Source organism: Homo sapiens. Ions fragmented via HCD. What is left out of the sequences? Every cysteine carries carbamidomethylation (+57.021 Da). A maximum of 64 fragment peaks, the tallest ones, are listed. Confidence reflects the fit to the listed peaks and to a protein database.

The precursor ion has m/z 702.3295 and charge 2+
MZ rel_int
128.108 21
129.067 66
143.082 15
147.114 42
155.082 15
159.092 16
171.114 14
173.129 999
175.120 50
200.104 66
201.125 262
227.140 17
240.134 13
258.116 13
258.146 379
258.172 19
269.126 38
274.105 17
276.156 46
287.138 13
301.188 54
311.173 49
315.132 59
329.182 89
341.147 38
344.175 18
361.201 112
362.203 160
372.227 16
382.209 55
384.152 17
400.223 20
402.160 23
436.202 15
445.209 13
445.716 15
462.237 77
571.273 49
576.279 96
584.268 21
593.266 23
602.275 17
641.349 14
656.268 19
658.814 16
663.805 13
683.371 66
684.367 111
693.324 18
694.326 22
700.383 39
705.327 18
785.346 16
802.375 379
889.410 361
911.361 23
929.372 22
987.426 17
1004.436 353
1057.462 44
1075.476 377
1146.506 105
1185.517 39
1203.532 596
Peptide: SIGAADSPENWEK 0.99
Mass error: +5.7 ppm
Explained intensity: 84%
From protein: Abasic site processing protein HMCES (HMCES, Q96FZ2)
Observed mass: 1402.644 Da
What each peak is: a2 173.129, y11 1203.532, b3 258.146, y6 802.375, y9 1075.476, y7 889.410, y8 1004.436, b2 201.125, y10 1146.506, y4 576.279, b4 329.182, y3 462.237, int(GA) 129.067, int(GAA) 200.104, int(GAAD) 315.132, b5-H2O 382.209, a4 301.188, b4-H2O 311.173, y2 276.156, y9-H2O 1057.462, y1 147.114, y11-H2O 1185.517, int(PEN) 341.147, y11-H2O^2+ 593.266, b7-H2O 584.268, b5 400.223, int(PENWE) 656.268, prec-H2O^2+ 693.324, y5 705.327, b7 602.275, int(ADS) 274.105, y6-NH3 785.346, immonium W 159.092, a5 372.227, y12^2+ 658.814, int(AA) 143.082, y7-H2O^2+ 436.202, int(IG) 171.114, b3-H2O 240.134, y7^2+ 445.209